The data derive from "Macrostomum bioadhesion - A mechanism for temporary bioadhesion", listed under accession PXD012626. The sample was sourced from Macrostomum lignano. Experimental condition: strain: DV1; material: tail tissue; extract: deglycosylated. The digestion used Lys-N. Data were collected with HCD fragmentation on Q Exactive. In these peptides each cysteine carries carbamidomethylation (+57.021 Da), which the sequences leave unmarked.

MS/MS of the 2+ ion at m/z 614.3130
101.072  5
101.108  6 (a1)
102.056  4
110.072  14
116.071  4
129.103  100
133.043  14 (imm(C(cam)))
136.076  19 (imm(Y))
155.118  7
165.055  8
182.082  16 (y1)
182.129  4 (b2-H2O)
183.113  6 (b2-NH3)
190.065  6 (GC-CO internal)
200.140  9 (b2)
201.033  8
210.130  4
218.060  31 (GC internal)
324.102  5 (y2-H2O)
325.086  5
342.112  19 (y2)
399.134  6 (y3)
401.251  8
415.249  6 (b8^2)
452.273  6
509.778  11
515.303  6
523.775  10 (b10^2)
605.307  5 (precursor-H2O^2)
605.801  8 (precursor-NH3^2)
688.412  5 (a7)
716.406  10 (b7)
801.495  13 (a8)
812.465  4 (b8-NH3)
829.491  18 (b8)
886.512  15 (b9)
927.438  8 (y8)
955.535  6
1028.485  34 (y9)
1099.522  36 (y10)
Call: KATSRTAIGCY 99%
PTMs: only the fixed ones
Formula: C51H86N16O17S
Monoisotopic mass: 1226.6078 Da
Mass error: +3.0 ppm
Backbone bonds with an ion: 7 of 10
Neutral mass: 1226.611 Da